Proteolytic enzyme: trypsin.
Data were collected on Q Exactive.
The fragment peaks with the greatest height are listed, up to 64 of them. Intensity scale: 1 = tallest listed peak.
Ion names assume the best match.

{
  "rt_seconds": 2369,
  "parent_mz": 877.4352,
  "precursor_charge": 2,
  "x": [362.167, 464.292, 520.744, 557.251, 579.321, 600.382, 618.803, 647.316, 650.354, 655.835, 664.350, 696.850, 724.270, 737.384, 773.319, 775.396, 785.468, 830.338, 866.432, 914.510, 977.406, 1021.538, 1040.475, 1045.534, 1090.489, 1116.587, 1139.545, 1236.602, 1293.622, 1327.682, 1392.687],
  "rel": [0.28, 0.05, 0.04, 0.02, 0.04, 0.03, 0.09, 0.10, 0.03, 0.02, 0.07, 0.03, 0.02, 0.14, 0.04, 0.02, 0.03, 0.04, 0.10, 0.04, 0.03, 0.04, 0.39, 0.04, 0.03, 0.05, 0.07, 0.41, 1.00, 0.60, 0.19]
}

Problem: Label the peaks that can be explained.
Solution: y4+ (464.292) | y5+ (579.321) | y6+ (650.354) | y7+ (737.384) | y8+ (866.432) | y9+ (1040.475) | y9++ (520.744) | y10+ (1139.545) | y11+ (1236.602) | y11++ (618.803) | y12+ (1293.622) | y12++ (647.316) | y13+ (1392.687) | y13++ (696.850)

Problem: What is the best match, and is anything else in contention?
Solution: FDVVGPVC(pam)ESADFLGK
Confidence in the match: 90%

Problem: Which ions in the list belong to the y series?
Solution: y4, y5, y6, y7, y8, y9, y10, y11, y12 and y13.